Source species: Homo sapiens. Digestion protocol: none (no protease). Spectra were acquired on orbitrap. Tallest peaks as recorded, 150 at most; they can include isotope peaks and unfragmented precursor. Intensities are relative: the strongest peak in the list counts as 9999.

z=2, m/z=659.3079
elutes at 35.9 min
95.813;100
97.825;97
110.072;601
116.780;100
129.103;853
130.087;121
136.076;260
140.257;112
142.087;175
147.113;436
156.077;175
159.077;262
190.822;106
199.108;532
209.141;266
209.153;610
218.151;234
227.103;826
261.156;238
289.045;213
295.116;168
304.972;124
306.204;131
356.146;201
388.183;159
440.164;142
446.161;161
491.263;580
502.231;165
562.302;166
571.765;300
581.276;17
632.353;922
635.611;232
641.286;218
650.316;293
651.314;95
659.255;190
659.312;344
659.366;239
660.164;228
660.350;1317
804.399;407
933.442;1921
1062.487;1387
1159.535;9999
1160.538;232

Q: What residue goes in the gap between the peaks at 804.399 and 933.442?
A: With a residue mass of 129.043, glutamate (E) matches the gap of 129.043.

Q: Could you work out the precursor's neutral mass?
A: 1316.601 Da, which is the difference m/z − 1.00728 multiplied by 2.

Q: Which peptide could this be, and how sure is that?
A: GTPEENQASWAK (0.99)

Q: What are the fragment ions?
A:
| m/z | ion |
|---|---|
| 129.103 | y1-H2O+ |
| 130.087 | y1-NH3+ |
| 147.113 | y1+ |
| 159.077 | b2+ |
| 199.108 | int. TP |
| 218.151 | y2+ |
| 227.103 | int. PE |
| 356.146 | int. PEE |
| 491.263 | y4+ |
| 562.302 | y5+ |
| 571.765 | y10-NH3++ |
| 659.312 | precursor++ |
| 804.399 | y7+ |
| 933.442 | y8+ |
| 1062.487 | y9+ |
| 1159.535 | y10+ |
| 1160.538 | y10+ isotope |